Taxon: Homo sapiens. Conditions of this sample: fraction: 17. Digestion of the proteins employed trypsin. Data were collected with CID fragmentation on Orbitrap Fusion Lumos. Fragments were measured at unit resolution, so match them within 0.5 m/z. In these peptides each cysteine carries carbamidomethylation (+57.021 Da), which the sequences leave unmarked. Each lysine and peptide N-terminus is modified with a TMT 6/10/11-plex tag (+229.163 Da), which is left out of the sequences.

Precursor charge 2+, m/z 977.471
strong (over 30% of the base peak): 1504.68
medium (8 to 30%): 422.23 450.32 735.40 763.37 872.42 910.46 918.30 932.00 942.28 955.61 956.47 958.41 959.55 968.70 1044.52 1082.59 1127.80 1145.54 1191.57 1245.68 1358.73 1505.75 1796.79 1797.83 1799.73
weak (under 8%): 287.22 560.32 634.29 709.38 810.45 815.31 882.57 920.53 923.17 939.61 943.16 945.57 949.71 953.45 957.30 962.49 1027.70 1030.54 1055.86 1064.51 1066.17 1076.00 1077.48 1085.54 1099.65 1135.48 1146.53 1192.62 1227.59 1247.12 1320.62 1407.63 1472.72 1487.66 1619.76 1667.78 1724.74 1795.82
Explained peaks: 709.38 = y5 | 872.42 = y6 | 1044.52 = y8 | 1191.57 = y9 | 1320.62 = y10 | 1407.63 = y11 | 1504.68 = y12 | 1667.78 = y13 | 287.22 = b1 | 450.32 = b2 | 634.29 = b4 | 763.37 = b5 | 910.46 = b6 | 1082.59 = b8 | 1245.68 = b9 | 1358.73 = b10 | 1472.72 = b11 | 1619.76 = b12 | 1487.66 = y12-NH3 | 1064.51 = b8-H2O | 1227.59 = b9-H2O | 422.23 = a2 | 735.40 = a5 | 882.57 = a6 | 953.45 = a7 | 968.70 = p-H2O++ | 1192.62 = y9 isotope | 1505.75 = y12 isotope
Leading candidate: GYPSEFATYLNFCR
ID confidence: 99%
Mods: only the fixed ones
Theoretical neutral mass: 1952.9294 Da
Share of listed intensity explained: 60%
Bond coverage: 11 of 13
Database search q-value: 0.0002
Precursor neutral mass: 1952.927 Da
Order not fixed by the main ion series: A7-T8, C13-R14